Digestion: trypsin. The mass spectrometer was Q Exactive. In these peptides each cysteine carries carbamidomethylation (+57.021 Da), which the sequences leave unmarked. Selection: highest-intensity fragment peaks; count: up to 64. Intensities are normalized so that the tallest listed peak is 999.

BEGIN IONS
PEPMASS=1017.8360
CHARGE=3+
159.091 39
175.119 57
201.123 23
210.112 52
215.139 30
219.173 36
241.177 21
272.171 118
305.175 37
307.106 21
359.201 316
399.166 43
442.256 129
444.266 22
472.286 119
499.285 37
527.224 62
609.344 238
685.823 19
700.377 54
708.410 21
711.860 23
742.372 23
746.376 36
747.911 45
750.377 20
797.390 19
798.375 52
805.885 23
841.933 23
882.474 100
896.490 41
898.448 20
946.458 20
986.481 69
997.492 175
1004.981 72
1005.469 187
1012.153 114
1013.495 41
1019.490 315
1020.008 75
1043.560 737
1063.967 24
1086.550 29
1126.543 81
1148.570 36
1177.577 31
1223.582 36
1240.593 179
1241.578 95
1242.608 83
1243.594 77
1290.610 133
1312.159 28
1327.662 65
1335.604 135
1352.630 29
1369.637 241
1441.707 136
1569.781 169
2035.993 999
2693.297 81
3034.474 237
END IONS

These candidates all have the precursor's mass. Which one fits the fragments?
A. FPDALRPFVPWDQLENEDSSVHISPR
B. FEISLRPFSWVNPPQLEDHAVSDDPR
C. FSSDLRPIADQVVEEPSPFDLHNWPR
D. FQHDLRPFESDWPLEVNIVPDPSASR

(A)

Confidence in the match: 98%
Peaks accounted for: 159.09 is imm W | 175.12 is y1 | 201.12 is IS internal | 272.17 is y2 | 305.18 is y5++ | 359.20 is y3 | 399.17 is PWD internal | 472.29 is y4 | 527.22 is PWDQ internal | 609.34 is y5 | 700.38 is b6 | 708.41 is y6 | 797.39 is y14-NH3++ | 805.89 is y14++ | 841.93 is b14++ | 882.47 is y8 | 997.49 is y9 | 1004.98 is y17++ | 1012.15 is precursor-NH3+++ | 1019.49 is b17-NH3++ | 1043.56 is b9 | 1126.54 is y10 | 1223.58 is y11-NH3 | 1240.59 is y11 | 1290.61 is b22++ | 1369.64 is y12 | 1441.71 is b12 | 1569.78 is b13 | 2693.30 is b23